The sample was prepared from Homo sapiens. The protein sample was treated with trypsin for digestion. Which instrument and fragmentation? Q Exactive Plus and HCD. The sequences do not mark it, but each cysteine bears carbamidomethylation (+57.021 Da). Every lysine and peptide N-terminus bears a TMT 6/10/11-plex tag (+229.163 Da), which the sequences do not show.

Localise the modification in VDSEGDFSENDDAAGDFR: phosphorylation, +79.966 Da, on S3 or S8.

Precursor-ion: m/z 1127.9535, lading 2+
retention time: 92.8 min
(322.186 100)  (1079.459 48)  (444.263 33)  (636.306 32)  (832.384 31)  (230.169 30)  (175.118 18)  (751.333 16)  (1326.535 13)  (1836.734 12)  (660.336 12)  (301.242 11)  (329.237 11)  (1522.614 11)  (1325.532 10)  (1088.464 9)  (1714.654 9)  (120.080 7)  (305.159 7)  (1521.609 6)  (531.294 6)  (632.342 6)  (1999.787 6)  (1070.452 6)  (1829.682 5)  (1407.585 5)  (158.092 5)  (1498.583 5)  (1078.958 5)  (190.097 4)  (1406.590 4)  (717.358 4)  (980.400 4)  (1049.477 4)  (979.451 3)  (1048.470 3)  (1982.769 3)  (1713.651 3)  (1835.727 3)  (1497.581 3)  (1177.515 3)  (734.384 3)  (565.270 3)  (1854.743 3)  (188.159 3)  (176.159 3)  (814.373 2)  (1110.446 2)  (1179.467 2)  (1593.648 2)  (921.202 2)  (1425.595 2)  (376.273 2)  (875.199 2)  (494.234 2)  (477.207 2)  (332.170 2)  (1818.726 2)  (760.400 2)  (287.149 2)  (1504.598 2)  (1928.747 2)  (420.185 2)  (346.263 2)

The site turns out to be S8: VDSEGDFS(+79.97)ENDDAAGDFR. With the modification on S8 there is a fit to b3 at 531.294, b4 at 660.336 and b6 at 832.384; with it on S3 there is not.

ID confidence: 0.99
Peak labels:
* 120.080 = imm. F
* 158.092 = y1-NH3
* 175.118 = y1
* 230.169 = cleaved tag
* 301.242 = a1
* 305.159 = y2-NH3
* 322.186 = y2
* 329.237 = b1
* 420.185 = y3-NH3
* 444.263 = b2
* 477.207 = y4-NH3
* 494.234 = y4
* 531.294 = b3
* 565.270 = y5
* 632.342 = a4
* 636.306 = y6
* 660.336 = b4
* 717.358 = b5
* 751.333 = y7
* 814.373 = b6-H2O
* 832.384 = b6
* 979.451 = b7
* 980.400 = y9
* 1048.470 = b8-H3PO4
* 1049.477 = b8-H3PO4 13C
* 1078.958 = p-H3PO4(2+)
* 1177.515 = b9-H3PO4
* 1325.532 = y12-H3PO4
* 1326.535 = y12-H3PO4 13C
* 1406.590 = b11-H3PO4
* 1407.585 = b11-H3PO4 13C
* 1497.581 = y14-H3PO4
* 1521.609 = b12-H3PO4
* 1522.614 = b12-H3PO4 13C
* 1713.651 = y16-H3PO4
* 1835.727 = b16-H3PO4